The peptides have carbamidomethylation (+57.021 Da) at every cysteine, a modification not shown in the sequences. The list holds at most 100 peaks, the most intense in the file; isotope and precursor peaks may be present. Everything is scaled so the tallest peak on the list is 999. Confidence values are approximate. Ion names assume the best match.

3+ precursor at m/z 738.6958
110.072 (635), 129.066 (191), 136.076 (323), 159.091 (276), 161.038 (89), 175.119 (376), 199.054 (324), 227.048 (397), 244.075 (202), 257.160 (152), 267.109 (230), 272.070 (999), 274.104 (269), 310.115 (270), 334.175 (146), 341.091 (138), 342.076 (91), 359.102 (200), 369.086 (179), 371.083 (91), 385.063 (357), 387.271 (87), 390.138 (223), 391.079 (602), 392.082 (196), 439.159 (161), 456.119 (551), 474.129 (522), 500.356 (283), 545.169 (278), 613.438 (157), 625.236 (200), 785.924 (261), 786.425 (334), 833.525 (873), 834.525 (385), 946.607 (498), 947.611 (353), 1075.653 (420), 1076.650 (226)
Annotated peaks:
175.119  y1 +R
387.271  y3 +LV
500.356  y4 +L
613.438  y5 +L
833.525  y7 +GY
946.607  y8 +I
1075.653  y9 +E
785.924  y13^2+
272.070  b2 +CQ[Ammonia-loss]
359.102  b3 +S
474.129  b4 +D
545.169  b5 +A
257.160  y2-NH3
341.091  b3-H2O
342.076  b3-NH3
456.119  b4-H2O
244.075  a2
267.109  internal HE
274.104  internal SDA
310.115  internal GDH
334.175  internal IGY
439.159  internal GDHE
110.072  imm. H
136.076  imm. Y
159.091  imm. W
786.425  y13^2+ 13C
834.525  y7 13C
947.611  y8 13C
1076.650  y9 13C
Top hit: CQ[Ammonia-loss]SDAVWGDHEIGYLLLVR (0.75)
Precursor neutral mass: 2213.066 Da

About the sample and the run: Derived from Rattus norvegicus. Sample details: method: nanoLC-MS/MS, data-dependent acquisition, label-free. Protease for the digest: trypsin.